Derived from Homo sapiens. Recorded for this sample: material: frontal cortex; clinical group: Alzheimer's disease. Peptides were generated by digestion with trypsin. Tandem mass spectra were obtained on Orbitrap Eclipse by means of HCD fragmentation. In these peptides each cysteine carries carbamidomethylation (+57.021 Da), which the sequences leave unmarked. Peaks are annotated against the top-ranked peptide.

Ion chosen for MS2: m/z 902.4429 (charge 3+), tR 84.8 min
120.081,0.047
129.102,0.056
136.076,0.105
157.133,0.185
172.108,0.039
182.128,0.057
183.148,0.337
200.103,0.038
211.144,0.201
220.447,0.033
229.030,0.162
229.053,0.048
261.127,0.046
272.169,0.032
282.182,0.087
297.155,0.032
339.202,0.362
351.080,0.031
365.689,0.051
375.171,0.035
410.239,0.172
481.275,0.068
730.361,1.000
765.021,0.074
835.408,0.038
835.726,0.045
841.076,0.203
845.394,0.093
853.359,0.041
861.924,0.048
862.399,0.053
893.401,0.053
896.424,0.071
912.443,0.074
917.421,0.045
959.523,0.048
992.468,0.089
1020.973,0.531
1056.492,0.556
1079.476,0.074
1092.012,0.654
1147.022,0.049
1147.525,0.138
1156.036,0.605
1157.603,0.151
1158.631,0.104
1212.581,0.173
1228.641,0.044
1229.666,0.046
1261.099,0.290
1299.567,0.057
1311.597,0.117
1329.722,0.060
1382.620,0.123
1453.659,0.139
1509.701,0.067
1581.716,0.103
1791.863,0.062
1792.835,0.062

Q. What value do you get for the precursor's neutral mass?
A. Using (m/z − 1.00728) × 3, the mass is 2704.307 Da.

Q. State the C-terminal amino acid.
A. Arginine, symbol R.

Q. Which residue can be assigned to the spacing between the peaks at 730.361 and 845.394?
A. The difference is 115.033, which corresponds to aspartate (D), residue mass 115.027.

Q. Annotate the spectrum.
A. y7 = 730.361 | y7++ = 365.689 | y8 +D = 845.394 | y10 +YA = 1079.476 | y12 +GY = 1299.567 | y14 +PL = 1509.701 | y16++ +GR = 861.924 | y17++ +T = 912.443 | y18++ +C = 992.468 | y19++ +G = 1020.973 | y20++ +A = 1056.492 | y21++ +A = 1092.012 | y22++ +Q = 1156.036 | y23++ +L = 1212.581 | y24++ +P = 1261.099 | y24+++ = 841.076 | b3 +ALP = 282.182 | y22-H2O++ = 1147.022 | y22-NH3++ = 1147.525 | a2 = 157.133 | internal QA-CO = 172.108 | internal LP-CO = 183.148 | internal QA = 200.103 | internal LP = 211.144 | internal PLQ = 339.202 | internal PLQA = 410.239 | internal PLQAA = 481.275 | imm Y = 136.076

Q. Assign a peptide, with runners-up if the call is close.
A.
1. ALPLQAAGCTGRPLGYYADPSGWGAR (confident)